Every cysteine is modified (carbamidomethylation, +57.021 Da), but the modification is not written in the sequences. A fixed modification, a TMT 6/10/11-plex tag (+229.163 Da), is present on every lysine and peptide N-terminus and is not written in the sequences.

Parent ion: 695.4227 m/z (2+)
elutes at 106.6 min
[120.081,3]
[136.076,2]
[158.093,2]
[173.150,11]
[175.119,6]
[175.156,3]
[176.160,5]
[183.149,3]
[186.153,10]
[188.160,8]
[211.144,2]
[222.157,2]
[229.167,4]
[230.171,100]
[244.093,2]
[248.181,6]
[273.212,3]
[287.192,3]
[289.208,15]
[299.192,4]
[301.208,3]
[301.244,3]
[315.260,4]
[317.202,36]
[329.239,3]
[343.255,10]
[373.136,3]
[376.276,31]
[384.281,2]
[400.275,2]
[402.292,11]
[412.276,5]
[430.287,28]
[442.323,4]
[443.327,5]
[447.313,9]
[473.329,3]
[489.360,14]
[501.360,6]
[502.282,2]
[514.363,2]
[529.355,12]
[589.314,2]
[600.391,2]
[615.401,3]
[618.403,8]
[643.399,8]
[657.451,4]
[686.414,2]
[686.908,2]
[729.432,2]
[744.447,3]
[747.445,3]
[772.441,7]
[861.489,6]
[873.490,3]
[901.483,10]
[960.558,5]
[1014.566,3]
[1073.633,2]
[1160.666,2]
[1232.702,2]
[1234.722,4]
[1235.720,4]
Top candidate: SLVNEELK
Chance of being right: 99%
Could also be: none found
Theoretical neutral mass: 1388.8281 Da | Mass error: +2.0 ppm | Source protein: Clp protease ATP binding subunit (clpC, Q4G3D0) | Residues: 691-698 | Species: Emiliania huxleyi | Measured neutral mass: 1388.831 Da | Order taken from the database: none
Assignments: whole tag 230.171, internal-NE 244.093, a1 289.208, b1 317.202, internal-NEE 373.136, y1 376.276, a2 402.292, b2-H2O 412.276, b2 430.287, y2 489.360, a3 501.360, b3 529.355, y3-H2O 600.391, a4 615.401, y3 618.403, b4 643.399, precursor-H2O++ 686.414, precursor-NH3++ 686.908, y4-H2O 729.432, a5 744.447, y4 747.445, b5 772.441, y5 861.489, a6 873.490, b6 901.483, y6 960.558, b7 1014.566, y7 1073.633

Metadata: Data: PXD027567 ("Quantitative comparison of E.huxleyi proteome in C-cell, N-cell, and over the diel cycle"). Organism: Emiliania huxleyi. The peptides result from digestion with trypsin. Fragment spectra were generated by HCD and measured on Q Exactive HF.